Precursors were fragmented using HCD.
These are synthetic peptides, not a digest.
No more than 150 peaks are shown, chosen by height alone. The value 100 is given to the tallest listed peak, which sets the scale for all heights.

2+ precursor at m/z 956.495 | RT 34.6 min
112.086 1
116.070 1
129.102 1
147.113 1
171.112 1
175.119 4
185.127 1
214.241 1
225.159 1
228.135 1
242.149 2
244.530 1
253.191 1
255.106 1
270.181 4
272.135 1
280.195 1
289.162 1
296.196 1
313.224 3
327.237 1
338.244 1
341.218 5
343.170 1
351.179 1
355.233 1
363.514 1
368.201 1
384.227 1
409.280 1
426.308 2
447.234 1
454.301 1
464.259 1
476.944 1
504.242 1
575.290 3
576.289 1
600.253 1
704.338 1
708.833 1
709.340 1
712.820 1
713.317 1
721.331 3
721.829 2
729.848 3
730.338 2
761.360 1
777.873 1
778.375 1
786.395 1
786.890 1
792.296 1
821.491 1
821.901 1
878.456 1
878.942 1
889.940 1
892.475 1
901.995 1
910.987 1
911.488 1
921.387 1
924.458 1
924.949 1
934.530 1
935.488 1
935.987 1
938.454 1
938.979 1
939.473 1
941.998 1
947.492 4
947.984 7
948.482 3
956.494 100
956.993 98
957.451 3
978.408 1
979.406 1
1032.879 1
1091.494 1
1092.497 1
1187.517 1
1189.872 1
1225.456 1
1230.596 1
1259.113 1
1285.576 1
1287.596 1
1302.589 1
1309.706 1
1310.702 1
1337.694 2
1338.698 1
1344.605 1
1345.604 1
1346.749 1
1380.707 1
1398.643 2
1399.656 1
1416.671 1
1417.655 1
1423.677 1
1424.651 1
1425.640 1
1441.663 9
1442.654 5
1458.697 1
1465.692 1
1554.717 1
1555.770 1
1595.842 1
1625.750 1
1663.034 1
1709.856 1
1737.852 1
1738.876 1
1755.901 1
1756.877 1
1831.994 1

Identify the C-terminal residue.
R (arginine).

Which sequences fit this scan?
VGLALPGGRLGC(cam)GEAGSANR
Match probability: 0.99

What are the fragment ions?
Imm-R-17	112.086
a_2	129.102
internal GL	171.112
y_1	175.119
internal LA	185.127
internal GLA	242.149
b_3	270.181
y_2-17	272.135
y_2	289.162
a_4	313.224
b_4	341.218
y_3-17	343.170
internal GLAL	355.233
a_5	426.308
y_4	447.234
b_5	454.301
y_6	575.290
y_6 iso1	576.289
y_7	704.338
y_15-17^2	721.331
y_15-17^2 iso1	721.829
y_15^2	729.848
y_8	761.360
y_16-17^2	777.873
y_16-17^2 iso1	778.375
y_16^2	786.395
y_16^2 iso1	786.890
b_9	821.491
y_17^2	821.901
y_18^2	878.456
y_9	921.387
precursor-18^2	947.492
precursor-17^2	947.984
precursor-17^2 iso1	948.482
precursor^2	956.494
precursor^2 iso1	956.993
y_10	978.408
y_10 iso1	979.406
y_11	1091.494
y_11 iso1	1092.497
y_13-17	1287.596
a_14	1309.706
a_14 iso1	1310.702
b_14	1337.694
b_14 iso1	1338.698
y_14-17	1344.605
y_14-17 iso1	1345.604
y_15-17	1441.663
y_15-17 iso1	1442.654
y_15	1458.697
y_16-17	1554.717
y_17-17	1625.750
b_19	1737.852
y_18-17	1738.876
y_18	1755.901

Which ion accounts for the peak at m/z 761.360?
That's y_8 at m/z 761.360, in other words the last 8 residues (GEAGSANR), charge 1+.